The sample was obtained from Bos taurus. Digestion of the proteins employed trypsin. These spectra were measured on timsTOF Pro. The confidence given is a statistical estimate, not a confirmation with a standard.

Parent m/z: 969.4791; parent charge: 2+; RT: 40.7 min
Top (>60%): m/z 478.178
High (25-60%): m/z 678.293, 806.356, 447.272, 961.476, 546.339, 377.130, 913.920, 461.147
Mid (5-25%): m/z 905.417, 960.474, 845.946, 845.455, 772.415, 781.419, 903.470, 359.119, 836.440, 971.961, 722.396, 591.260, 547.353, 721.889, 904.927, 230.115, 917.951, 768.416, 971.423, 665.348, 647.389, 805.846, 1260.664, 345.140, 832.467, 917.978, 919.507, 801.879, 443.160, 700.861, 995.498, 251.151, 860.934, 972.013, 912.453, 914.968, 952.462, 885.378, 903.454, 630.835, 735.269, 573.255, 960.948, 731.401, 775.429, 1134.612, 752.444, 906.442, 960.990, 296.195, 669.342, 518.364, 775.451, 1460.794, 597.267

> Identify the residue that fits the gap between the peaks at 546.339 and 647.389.
The match is threonine (T): gap 101.050, residue mass 101.048.

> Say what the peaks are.
  377.13 y3+
  478.18 y4+
  591.26 y5+
  678.29 y6+
  806.36 y7+
  905.42 y8+
  251.15 b2+
  447.27 b4+
  546.34 b5+
  647.39 b6+
  775.45 b7+
  832.47 b8+
  919.51 b9+
  1260.66 b12+
  630.84 b12++
  1460.79 b14+
  781.42 b15++
  845.46 b16++
  359.12 y3-H2O+
  461.15 y4-NH3+
  573.26 y5-H2O+
  665.35 b13-H2O++
  721.89 b14-H2O++
  722.40 b14-NH3++
  772.42 b15-H2O++
  836.44 b16-H2O++
  960.47 precursor-H2O++
  230.12 internal TQ
  296.20 internal PVV
  345.14 internal TQD

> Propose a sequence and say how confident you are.
- HIPVVTQGSNVQSLTQDD	very strong

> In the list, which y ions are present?
y3, y4, y5, y6, y7 and y8.

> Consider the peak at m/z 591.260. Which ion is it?
The peak at m/z 591.260 is assigned to y5+, which represents the last 5 residues (LTQDD), charge 1+.

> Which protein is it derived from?
Complement C3 (C3, Q2UVX4), residues 385 to 402.

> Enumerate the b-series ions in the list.
b2, b4, b5, b6, b7, b8, b9, b12, b14, b15 and b16.